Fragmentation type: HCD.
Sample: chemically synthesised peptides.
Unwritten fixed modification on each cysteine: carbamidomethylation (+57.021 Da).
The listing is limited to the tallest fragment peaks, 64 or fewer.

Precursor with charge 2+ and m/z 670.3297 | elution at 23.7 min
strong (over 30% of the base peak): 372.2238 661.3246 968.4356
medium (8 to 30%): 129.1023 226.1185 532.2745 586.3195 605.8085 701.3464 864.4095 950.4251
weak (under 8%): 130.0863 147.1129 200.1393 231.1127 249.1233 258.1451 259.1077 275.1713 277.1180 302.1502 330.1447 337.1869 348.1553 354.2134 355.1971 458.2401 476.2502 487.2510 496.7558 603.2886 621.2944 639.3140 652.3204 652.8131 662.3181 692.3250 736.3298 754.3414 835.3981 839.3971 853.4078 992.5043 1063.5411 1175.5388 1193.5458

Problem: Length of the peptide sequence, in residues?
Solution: 11 amino acid residues.

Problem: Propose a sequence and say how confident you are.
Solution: EFAKYDVDPQK
Confidence: almost certain

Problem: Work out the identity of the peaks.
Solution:
y1-H2O: 129.1023
y1-NH3: 130.0863
y1: 147.1129
int AK: 200.1393
int PQ: 226.1185
a2: 249.1233
y2-NH3: 258.1451
b2-H2O: 259.1077
y2: 275.1713
b2: 277.1180
b3-H2O: 330.1447
b3: 348.1553
y3-H2O: 354.2134
y3-NH3: 355.1971
y3: 372.2238
b4-H2O: 458.2401
b4: 476.2502
y4: 487.2510
y8 2+: 496.7558
y9 2+: 532.2745
y5: 586.3195
y10 2+: 605.8085
b5: 639.3140
p-H2O 2+: 661.3246
y6: 701.3464
b6-H2O: 736.3298
b6: 754.3414
b7-H2O: 835.3981
b7: 853.4078
y7: 864.4095
b8-H2O: 950.4251
b8: 968.4356
y8: 992.5043
y9: 1063.5411
b10-H2O: 1175.5388
b10: 1193.5458

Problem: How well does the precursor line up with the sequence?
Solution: From the calculated m/z, 670.3301, an error of -0.5 ppm follows.

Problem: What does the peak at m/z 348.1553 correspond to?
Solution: The signal at m/z 348.1553 is annotated b3: the first 3 residues (EFA), charge 1+.

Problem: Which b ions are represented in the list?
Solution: b2, b3, b4, b5, b6, b7, b8 and b10.

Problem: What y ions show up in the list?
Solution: y1, y2, y3, y4, y5, y6, y7, y8, y9 and y10.